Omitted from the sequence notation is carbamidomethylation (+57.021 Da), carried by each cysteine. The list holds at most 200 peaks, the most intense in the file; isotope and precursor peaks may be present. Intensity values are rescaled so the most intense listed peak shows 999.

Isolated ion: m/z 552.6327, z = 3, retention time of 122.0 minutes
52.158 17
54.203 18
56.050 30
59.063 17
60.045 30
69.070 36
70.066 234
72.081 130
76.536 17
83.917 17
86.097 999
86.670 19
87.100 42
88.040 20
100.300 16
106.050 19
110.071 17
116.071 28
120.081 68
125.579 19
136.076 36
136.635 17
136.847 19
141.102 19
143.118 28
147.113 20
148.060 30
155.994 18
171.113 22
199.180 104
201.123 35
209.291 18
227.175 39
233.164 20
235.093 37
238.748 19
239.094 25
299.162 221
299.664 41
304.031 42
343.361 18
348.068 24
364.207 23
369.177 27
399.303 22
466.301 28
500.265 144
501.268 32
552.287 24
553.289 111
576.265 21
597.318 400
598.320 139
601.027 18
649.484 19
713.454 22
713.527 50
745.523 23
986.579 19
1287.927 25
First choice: LLGEFELSGIPPMPR
Probability: 60%
Competing matches: none of these (40%)
Neutral mass: 1654.876 Da
Peak identities: 60.05 -> S immonium, 70.07 -> P immonium, 86.10 -> L/I immonium, 87.10 -> L/I immonium 13C, 120.08 -> F immonium, 143.12 -> int(LG-28), 171.11 -> int(LG), 199.18 -> a2, 201.12 -> int(LS), 227.18 -> b2, 299.16 -> y5^2, 299.66 -> y5^2 13C, 500.27 -> y4, 501.27 -> y4 13C, 597.32 -> y5, 598.32 -> y5 13C

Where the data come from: Sample species: Cryptococcus neoformans VNI. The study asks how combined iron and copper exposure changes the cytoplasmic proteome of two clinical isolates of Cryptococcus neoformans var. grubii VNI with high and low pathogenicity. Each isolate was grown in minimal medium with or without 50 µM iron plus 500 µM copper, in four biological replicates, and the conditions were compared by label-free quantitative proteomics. Conditions of this sample: strain: clinical isolate 2807 (VNI); material: cytoplasmic protein extract of yeast cells; medium: minimal medium. Digestion enzyme: trypsin. MS used: Q Exactive HF.